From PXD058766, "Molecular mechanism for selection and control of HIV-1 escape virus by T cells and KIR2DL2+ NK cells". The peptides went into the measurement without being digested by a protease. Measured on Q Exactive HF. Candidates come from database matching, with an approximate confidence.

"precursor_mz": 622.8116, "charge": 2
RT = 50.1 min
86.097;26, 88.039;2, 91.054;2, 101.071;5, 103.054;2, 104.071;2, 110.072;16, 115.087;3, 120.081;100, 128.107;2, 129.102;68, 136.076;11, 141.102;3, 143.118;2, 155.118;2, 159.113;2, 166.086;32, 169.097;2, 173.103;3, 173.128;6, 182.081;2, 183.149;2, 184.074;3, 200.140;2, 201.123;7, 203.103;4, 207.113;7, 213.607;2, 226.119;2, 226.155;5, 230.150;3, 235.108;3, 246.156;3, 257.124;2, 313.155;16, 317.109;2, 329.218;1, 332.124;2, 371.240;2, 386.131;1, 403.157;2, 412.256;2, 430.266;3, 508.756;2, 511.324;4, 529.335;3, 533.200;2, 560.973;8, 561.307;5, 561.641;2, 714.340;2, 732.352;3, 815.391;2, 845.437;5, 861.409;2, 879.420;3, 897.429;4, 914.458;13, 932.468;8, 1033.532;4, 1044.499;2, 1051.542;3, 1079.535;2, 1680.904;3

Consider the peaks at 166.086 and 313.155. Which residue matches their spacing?
For a gap of 147.069, the match is phenylalanine (F), with residue mass 147.068.

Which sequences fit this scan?
- VTKTVSNDSFF	high, 99%

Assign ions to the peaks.
88.039 = imm(D); 120.081 = imm(F); 166.086 = y1; 173.128 = a2; 201.123 = b2; 207.113 = int. SF-CO; 230.150 = int. TK; 235.108 = int. SF; 313.155 = y2; 317.109 = int. SND; 329.218 = b3; 412.256 = b4-H2O; 430.266 = b4; 511.324 = b5-H2O; 529.335 = b5; 845.437 = b8; 914.458 = b9-H2O; 932.468 = b9; 1044.499 = y9; 1051.542 = a10; 1079.535 = b10

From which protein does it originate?
Nucleosome assembly protein 1-like 1 (NAP1L1, P55209, Homo sapiens), residues 288 to 298.

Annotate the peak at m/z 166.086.
m/z 166.086, ion y1, the last residue (F), charge 1+.

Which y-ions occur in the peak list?
y1, y2 and y9.